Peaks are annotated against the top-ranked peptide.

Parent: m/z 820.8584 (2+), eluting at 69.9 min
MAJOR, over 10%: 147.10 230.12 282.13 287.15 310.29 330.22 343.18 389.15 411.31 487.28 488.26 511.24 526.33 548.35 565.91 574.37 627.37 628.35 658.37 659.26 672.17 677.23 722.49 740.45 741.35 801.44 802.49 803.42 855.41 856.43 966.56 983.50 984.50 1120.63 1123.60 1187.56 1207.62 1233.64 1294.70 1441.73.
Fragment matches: 147.10 is y1; 310.29 is y2; 411.31 is y3; 526.33 is y4; 627.37 is y5; 740.45 is y6; 855.41 is y7; 983.50 is y8; 565.91 is y9^2; 1187.56 is y10; 282.13 is b3; 511.24 is b6; 658.37 is b7; 722.49 is y6-18; 628.35 is y5 13C; 741.35 is y6 13C; 856.43 is y7 13C; 984.50 is y8 13C
Likeliest peptide: [Gln->pyro-Glu]-QIGGDGM[Oxidation]QDITDTYK
P(correct): 99%
Mods: cyclisation to pyroglutamate on the N-terminus and oxidation on M7
Chemical formula: C68H105N17O28S
Mass error: -0.8 ppm
Intensity explained: 57%
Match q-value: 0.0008
Order taken from the database: Q1-G3, G4-D5

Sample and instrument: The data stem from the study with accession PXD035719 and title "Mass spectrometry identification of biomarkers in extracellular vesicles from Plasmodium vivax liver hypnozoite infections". Experimental condition: material: plasma extracellular vesicles. Enzyme: trypsin. Instrument and fragmentation method: Orbitrap Fusion Lumos, HCD. Fragments were measured at unit resolution, so match them within 0.5 m/z.